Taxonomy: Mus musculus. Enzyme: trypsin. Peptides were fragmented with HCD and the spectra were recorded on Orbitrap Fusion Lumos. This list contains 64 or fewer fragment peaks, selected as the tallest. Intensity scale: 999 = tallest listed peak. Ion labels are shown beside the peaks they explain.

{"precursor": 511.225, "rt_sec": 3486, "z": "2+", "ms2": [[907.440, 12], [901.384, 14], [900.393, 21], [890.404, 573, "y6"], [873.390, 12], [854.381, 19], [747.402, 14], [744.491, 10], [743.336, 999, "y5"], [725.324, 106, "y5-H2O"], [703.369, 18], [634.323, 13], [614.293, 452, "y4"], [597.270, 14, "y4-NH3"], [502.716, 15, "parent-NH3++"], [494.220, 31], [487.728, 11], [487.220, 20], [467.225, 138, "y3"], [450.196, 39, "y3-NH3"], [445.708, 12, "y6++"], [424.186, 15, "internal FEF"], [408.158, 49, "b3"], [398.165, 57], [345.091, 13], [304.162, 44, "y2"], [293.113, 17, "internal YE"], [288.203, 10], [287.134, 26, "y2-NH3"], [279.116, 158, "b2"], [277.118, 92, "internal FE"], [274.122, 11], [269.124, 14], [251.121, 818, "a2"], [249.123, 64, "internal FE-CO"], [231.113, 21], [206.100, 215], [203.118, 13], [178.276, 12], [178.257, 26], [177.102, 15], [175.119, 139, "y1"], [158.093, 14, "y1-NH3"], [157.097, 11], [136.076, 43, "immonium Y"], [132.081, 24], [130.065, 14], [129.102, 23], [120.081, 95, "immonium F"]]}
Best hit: MFEFYER
Conf.: near certain
Monoisotopic mass: 1020.4375 Da
Bonds covered: 6 of 6
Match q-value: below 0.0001
From protein: NADH dehydrogenase [ubiquinone] iron-sulfur protein 2, mitochondrial (Ndufs2, Q91WD5)
Residues: 210-216
Measured neutral mass: 1020.435 Da
Order taken from the database: none